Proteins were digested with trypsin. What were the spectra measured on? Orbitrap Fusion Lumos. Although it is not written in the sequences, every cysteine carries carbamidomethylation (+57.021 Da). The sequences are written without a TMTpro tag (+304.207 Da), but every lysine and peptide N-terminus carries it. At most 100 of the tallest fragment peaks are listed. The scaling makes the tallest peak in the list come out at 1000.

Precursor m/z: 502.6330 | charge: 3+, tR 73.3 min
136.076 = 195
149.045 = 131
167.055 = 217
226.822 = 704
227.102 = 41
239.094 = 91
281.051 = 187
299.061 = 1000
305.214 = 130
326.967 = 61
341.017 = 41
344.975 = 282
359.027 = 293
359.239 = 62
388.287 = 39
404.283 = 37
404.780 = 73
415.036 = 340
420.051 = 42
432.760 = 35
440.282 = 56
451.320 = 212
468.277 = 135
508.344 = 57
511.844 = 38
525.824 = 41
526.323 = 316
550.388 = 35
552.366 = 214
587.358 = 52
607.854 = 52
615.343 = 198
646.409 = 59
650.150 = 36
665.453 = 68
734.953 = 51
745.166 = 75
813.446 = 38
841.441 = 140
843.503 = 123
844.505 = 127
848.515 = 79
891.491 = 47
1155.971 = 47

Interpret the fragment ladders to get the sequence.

Precursor m/z 502.6330, charge 3+, neutral mass 1504.877 Da.

Reading the y ions from the C-terminus, with water plus a proton (19.018) as the start:
y1 451.320: +432.302 = K(+304.21)
y2 552.366: +101.046 = T
y3 665.453: +113.087 = L/I
Difference between MH+ and the last y ion: 840.43 = a gap that this step does not resolve

b fragments, read from the N-terminus, starting with one proton (1.007):
b1 468.277: +467.270 = Y with the terminal +304.21
b2 615.343: +147.066 = F
b4 841.441: +226.098 = a gap that fits E + P (order open)
The whole peptide (MH+ - H2O) lies 646.43 above the last b ion, matching a gap that this step does not resolve

Putting the steps together: YF[226.098 Da]LTK. This is not a full sequence. Read L as L or I.

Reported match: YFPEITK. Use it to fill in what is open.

PE accounts for the 226.098 gap (calc. 226.095).
Total: 1504.879 Da calculated, 1504.877 Da from the precursor.

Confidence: 98%
What each peak is:
ion	m/z
immonium Y	136.076
cleaved tag	305.214
a1	440.282
y1	451.320
b1	468.277
y2	552.366
b2	615.343
y3	665.453
a4	813.446
b4	841.441